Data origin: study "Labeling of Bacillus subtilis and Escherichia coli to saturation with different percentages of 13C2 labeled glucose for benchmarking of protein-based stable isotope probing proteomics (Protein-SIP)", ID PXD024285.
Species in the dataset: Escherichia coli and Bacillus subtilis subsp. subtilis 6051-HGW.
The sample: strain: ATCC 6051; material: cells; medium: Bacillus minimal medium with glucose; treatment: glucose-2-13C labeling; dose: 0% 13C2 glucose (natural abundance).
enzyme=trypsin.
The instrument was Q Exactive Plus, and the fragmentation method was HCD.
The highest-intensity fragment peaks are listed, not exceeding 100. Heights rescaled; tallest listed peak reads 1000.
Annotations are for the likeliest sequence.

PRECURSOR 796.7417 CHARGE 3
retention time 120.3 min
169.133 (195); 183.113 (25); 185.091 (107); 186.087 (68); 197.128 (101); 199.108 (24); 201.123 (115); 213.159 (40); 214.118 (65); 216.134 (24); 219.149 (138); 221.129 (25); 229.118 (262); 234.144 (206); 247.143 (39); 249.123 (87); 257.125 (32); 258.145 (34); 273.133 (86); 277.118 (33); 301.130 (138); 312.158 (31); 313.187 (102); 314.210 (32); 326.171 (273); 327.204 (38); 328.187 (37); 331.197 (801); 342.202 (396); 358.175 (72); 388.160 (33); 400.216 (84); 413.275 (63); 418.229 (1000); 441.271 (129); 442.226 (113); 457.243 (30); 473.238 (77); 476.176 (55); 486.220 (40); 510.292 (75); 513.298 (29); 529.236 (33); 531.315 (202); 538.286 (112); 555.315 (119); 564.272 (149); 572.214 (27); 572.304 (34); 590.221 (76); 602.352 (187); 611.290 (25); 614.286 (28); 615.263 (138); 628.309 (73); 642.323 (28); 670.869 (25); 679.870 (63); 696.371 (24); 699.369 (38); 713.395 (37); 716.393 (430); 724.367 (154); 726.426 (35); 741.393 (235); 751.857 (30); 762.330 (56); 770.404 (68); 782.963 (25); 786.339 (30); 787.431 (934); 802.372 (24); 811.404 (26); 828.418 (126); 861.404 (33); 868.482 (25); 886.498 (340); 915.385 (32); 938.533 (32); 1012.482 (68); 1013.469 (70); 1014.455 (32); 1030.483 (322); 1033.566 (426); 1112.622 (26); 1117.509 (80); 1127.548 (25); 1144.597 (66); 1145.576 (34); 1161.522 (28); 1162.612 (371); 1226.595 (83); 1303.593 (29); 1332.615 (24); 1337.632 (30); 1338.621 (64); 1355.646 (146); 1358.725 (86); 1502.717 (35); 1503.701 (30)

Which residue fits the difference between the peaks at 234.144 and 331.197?
The spacing of 97.053 matches proline (P), whose residue mass is 97.053.

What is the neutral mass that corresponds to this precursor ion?
The value is 2387.203 Da, the product of (m/z − 1.00728) and 3.

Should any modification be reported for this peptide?
No, none to report.

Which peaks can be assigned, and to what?
234.144 y2, 331.197 y3, 418.229 y4, 531.315 y5, 602.352 y6, 716.393 y7, 787.431 y8, 886.498 y9, 1033.566 y10, 1162.612 y11, 1358.725 y13, 679.870 y13^2, 229.118 b2, 342.202 b3, 441.271 b4, 555.315 b5, 741.393 b6, 828.418 b7, 1030.483 b9, 1226.595 b11, 1355.646 b12, 1502.717 b13, 216.134 y2-H2O, 313.187 y3-H2O, 400.216 y4-H2O, 513.298 y5-H2O, 699.369 y7-NH3, 770.404 y8-NH3, 868.482 y9-H2O, 1144.597 y11-H2O, 1145.576 y11-NH3, 670.869 y13-H2O^2, 538.286 b5-NH3, 724.367 b6-NH3, 811.404 b7-NH3, 1337.632 b12-H2O, 1338.621 b12-NH3, 201.123 a2, 314.210 a3, 413.275 a4, 713.395 a6, 169.133 int PV-CO, 185.091 int SP, 186.087 int AN, 197.128 int PV, 213.159 int IV, 214.118 int VN, 219.149 int FV-CO, 247.143 int FV, 249.123 int EF-CO, 257.125 int ANA, 273.133 int NW-CO, 277.118 int EF, 301.130 int NW, 326.171 int PVE, 327.204 int IVN, 328.187 int DIV, 388.160 int NWS, 442.226 int DIVN, 473.238 int PVEF, 476.176 int WSSD, 572.304 int PVEFV

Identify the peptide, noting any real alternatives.
- IDIVNWSSDPVEFVANALSPSK | 99%

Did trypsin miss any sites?
Zero missed sites.

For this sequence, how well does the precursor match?
Error +1.0 ppm vs. calculated m/z 796.7409.

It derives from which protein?
Transcription termination/antitermination protein NusA (nusA, P32727, Bacillus subtilis), residues 270 to 291.

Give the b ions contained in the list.
b2, b3, b4, b5, b6, b7, b9, b11, b12 and b13.